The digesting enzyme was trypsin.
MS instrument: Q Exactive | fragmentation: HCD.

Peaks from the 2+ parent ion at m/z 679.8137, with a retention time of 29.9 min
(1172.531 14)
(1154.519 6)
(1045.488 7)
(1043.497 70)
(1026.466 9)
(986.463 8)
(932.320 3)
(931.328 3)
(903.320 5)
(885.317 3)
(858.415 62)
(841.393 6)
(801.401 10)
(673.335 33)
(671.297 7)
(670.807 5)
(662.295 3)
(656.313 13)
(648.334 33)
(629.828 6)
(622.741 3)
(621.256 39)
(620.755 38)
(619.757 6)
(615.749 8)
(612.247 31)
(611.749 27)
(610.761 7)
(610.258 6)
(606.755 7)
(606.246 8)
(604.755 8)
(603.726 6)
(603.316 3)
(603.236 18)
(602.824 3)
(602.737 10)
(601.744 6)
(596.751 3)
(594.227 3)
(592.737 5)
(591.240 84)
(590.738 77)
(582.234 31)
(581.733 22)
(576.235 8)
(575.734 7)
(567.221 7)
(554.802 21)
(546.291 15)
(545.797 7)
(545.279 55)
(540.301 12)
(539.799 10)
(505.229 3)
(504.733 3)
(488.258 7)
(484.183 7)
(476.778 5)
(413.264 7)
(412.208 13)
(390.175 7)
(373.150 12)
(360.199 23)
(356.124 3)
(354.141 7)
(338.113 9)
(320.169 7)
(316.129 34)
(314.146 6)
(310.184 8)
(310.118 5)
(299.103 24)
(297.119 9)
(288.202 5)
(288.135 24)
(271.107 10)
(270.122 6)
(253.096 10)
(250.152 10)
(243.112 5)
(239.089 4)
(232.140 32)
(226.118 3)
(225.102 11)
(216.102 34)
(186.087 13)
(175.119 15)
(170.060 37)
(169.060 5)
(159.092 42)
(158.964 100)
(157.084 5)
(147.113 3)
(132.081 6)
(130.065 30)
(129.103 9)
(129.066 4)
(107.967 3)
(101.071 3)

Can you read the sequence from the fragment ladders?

Taking the precursor at m/z 679.8137 with its charge of 2+, we get a neutral mass of 1357.613 Da.

y ladder, starting at 19.018 for water plus a proton, read from the C-terminus:
y1 175.119: +156.101 = R
y2 232.140: +57.021 = G
y3 360.199: +128.059 = Q
y4 488.258: +128.059 = Q
y5 545.279: +57.021 = G
y6 673.335: +128.056 = Q
y7 801.401: +128.066 = Q
y8 858.415: +57.014 = G
y9 986.463: +128.048 = Q
y10 1043.497: +57.034 = G
y11 1172.531: +129.034 = E
What is left from the last y ion to MH+: 186.09 = W

Starting from a proton (1.007), the b series reads from the N-terminus:
b2 316.129: +315.122 = a mass that would fit E + W
b3 373.150: +57.021 = G

Matched to WEGQGQQGQQGR, 1357.612 Da calc.

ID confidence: 0.99
Peak labels: imm(Q) = 101.071 | imm(W) = 159.092 | y1 = 175.119 | y2 = 232.140 | a2 = 288.135 | int(QGQ) = 314.146 | b2 = 316.129 | y3 = 360.199 | b3 = 373.150 | b4-NH3 = 484.183 | y4 = 488.258 | y5 = 545.279 | y6-NH3 = 656.313 | parent-H2O++ = 670.807 | parent-NH3++ = 671.297 | y6 = 673.335 | y7 = 801.401 | y8-NH3 = 841.393 | y8 = 858.415 | y9 = 986.463 | y10-NH3 = 1026.466 | y10 = 1043.497 | y11-H2O = 1154.519 | y11 = 1172.531